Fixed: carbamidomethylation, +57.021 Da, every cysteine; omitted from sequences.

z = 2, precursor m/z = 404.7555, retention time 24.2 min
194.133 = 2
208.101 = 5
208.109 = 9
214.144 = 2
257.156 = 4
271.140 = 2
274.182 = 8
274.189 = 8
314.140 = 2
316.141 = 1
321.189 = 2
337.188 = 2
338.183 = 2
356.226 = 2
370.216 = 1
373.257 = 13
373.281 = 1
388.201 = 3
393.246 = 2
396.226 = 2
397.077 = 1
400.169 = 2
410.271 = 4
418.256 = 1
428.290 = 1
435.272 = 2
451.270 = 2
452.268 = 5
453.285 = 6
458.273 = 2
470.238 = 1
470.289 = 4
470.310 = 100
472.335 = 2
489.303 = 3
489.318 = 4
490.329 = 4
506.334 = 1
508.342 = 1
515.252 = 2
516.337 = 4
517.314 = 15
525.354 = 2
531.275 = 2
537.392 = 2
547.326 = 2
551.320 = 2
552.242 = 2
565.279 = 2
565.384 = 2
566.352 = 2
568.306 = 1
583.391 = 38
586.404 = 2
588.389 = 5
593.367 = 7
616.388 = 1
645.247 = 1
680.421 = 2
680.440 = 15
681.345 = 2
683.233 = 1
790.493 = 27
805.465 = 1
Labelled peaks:
470.310 → y4
583.391 → y5
517.314 → b5-H2O
680.440 → y6
373.257 → y3
208.109 → b2-H2O
274.189 → y2
453.285 → y4-NH3
257.156 → y2-NH3
321.189 → b3-H2O
356.226 → y3-NH3
616.388 → b6-H2O
506.334 → internal-PLPVV
Hits:
1. QPLPVVR: confident, 99%
Modified residues: none
Elemental formula: C37H65N11O9
Error: -0.3 ppm
Explained intensity: 59%
Cleavages seen: 5 of 6
Order not fixed by the main ion series: V6-R7

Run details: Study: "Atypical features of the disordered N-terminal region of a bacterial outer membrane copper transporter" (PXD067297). This sample is of Caulobacter vibrioides NA1000 origin. The sample: strain: NA1000; medium: PYE. Proteolysis: trypsin. These spectra were measured on timsTOF Pro.